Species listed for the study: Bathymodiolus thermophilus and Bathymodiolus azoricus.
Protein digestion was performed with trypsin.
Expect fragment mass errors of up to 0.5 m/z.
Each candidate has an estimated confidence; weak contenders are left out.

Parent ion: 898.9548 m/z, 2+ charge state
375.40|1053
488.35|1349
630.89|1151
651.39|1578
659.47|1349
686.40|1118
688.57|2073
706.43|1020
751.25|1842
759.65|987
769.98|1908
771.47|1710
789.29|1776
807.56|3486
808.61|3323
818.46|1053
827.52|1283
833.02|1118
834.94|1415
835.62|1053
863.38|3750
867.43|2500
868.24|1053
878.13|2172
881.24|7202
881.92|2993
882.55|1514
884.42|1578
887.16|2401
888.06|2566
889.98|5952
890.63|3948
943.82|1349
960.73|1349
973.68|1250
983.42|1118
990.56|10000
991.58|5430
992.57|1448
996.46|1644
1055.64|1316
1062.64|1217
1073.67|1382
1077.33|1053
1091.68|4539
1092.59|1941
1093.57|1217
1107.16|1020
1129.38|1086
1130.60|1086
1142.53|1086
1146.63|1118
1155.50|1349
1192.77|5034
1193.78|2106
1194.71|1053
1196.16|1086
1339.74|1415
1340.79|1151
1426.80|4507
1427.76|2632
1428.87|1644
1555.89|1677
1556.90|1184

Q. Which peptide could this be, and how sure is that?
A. AGIESM(+15.99)TTPLEYLLDK
Estimated confidence: 0.99

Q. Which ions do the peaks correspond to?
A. 375.40 [y3], 488.35 [y4], 651.39 [y5], 706.43 [b7], 807.56 [b8], 834.94 [y14^2], 863.38 [y15^2], 889.98 [prec-H2O^2], 990.56 [y8], 991.58 [y8+i], 1073.67 [y9-H2O], 1091.68 [y9], 1092.59 [y9+i], 1146.63 [b11], 1192.77 [y10], 1193.78 [y10+i], 1339.74 [y11], 1340.79 [y11+i], 1426.80 [y12], 1427.76 [y12+i], 1555.89 [y13], 1556.90 [y13+i]

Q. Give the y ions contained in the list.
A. y3, y4, y5, y8, y9, y10, y11, y12, y13, y14 and y15.

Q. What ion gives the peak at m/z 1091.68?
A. Assignment for m/z 1091.68: y9, i.e. the last 9 residues (TPLEYLLDK), charge 1+.

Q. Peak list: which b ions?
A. b7, b8 and b11.